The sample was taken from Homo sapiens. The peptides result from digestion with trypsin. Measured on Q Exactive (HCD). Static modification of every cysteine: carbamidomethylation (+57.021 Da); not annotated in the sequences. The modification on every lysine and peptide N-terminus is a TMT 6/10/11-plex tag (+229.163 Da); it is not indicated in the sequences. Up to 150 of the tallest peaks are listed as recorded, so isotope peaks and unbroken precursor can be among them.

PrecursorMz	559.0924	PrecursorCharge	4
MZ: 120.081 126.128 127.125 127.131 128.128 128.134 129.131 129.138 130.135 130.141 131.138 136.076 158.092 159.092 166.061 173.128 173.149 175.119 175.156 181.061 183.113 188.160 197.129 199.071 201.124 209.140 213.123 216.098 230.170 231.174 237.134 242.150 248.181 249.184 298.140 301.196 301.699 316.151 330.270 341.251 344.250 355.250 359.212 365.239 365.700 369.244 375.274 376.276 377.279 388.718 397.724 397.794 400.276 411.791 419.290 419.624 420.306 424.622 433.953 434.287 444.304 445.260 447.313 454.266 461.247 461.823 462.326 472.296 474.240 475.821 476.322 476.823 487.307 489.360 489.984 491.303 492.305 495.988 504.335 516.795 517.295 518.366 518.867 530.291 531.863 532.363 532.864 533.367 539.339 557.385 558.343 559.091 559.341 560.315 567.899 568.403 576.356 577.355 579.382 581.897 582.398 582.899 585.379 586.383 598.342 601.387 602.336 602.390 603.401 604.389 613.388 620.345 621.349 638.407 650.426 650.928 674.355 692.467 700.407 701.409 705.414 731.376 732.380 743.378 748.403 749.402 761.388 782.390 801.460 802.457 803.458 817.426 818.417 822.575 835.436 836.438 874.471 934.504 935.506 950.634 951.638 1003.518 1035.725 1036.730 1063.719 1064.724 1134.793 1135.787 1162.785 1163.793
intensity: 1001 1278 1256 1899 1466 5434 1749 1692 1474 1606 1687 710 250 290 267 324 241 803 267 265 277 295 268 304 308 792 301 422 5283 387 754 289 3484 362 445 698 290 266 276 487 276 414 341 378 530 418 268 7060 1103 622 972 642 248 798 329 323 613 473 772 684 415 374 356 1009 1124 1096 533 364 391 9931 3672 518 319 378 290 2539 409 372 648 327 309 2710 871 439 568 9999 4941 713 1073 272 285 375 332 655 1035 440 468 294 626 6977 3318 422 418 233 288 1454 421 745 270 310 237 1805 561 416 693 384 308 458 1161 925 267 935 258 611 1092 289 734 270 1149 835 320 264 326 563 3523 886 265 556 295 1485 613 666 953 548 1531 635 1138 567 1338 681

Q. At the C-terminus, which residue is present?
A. Lysine (K)

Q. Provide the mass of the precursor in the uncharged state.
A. By the relation M = (m/z − 1.00728) × 4, M is 2232.340 Da.

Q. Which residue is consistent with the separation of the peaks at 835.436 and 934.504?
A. The residue mass of valine (V) is 99.068, which matches the gap of 99.068.

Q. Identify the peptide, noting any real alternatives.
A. RPLILQLVHVSQEDK
Confidence: 99%

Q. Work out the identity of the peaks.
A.
376.276,y(1)
491.303,y(2)
620.345,y(3)
748.403,y(4)
835.436,y(5)
934.504,y(6)
355.250,b(4)²⁺
822.575,b(5)
411.791,b(5)²⁺
950.634,b(6)
475.821,b(6)²⁺
1063.719,b(7)
532.363,b(7)²⁺
1162.785,b(8)
581.897,b(8)²⁺
650.426,b(9)²⁺
433.953,b(9)³⁺
495.988,b(11)³⁺
602.336,y(3)-H2O
731.376,y(4)-NH3
365.700,y(4)-H2O²⁺
817.426,y(5)-H2O
579.382,b(3)-NH3
692.467,b(4)-NH3
1035.725,a(7)
1134.793,a(8)
559.091,precursor⁴⁺
209.140,int VH-CO
216.098,int SQ
237.134,int VH
242.150,int LQ
230.170,intact tag
126.128,reporter ion
127.125,reporter ion
127.131,reporter ion
128.128,reporter ion
128.134,reporter ion
129.131,reporter ion
129.138,reporter ion
130.135,reporter ion
130.141,reporter ion
131.138,reporter ion
231.174,intact tag M+1
377.279,y(1) M+1
434.287,b(9)³⁺ M+1
476.322,b(6)²⁺ M+1
476.823,b(6)²⁺ M+2
492.305,y(2) M+1
532.864,b(7)²⁺ M+1
533.367,b(7)²⁺ M+2
559.341,precursor⁴⁺ M+1
582.398,b(8)²⁺ M+1
582.899,b(8)²⁺ M+2
621.349,y(3) M+1
650.928,b(9)²⁺ M+1
732.380,y(4)-NH3 M+1
749.402,y(4) M+1
836.438,y(5) M+1
935.506,y(6) M+1
951.638,b(6) M+1
1036.730,a(7) M+1
1064.724,b(7) M+1
1135.787,a(8) M+1
1163.793,b(8) M+1

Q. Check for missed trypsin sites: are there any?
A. Zero missed sites.

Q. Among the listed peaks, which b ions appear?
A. b4, b5, b6, b7, b8, b9 and b11.

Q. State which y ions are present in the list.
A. y1, y2, y3, y4, y5 and y6.

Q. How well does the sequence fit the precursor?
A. The theoretical value, m/z 559.0913, yields a relative error of +2.0 ppm.